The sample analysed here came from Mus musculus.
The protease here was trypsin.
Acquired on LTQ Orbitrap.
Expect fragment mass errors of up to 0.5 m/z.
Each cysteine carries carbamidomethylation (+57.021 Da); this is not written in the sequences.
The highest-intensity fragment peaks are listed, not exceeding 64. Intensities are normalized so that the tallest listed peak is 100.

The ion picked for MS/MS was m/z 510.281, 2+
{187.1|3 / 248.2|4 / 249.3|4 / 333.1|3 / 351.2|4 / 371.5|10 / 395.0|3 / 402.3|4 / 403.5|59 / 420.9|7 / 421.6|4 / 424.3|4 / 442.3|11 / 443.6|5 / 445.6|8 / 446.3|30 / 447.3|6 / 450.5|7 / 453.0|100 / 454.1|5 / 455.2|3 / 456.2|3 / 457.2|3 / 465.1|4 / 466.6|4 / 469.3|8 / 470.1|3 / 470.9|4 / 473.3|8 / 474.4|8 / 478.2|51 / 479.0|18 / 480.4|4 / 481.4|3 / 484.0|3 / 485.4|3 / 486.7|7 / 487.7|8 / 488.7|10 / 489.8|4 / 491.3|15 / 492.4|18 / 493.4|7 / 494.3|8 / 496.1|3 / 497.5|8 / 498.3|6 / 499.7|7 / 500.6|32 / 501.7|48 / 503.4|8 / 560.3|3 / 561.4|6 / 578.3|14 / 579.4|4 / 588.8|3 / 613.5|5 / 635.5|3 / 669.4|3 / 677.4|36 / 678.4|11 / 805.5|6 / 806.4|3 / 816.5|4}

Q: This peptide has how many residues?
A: 9 amino acid residues.

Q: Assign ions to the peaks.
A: y3 +M[Oxidation]GK at 351.2, y5 +QV at 578.3, y6 +V at 677.4, y7 +K at 805.5, y7++ at 403.5, y8++ +V at 453.0, b4 at 442.3, b6 +QV at 669.4, b7 +M[Oxidation] at 816.5, b4-H2O at 424.3, precursor-H2O++ at 501.7, y5 isotope at 579.4, y6 isotope at 678.4, y7 isotope at 806.4

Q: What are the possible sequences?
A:
1. DVKVQVM[Oxidation]GK | 99%

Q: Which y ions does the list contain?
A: y3, y5, y6, y7 and y8.

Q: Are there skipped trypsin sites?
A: Number missed: 1, directly after K3.

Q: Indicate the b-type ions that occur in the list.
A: b4, b6 and b7.

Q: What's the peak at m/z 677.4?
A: You are looking at y6 at m/z 677.4, which corresponds to the last 6 residues (VQVMGK), charge 1+.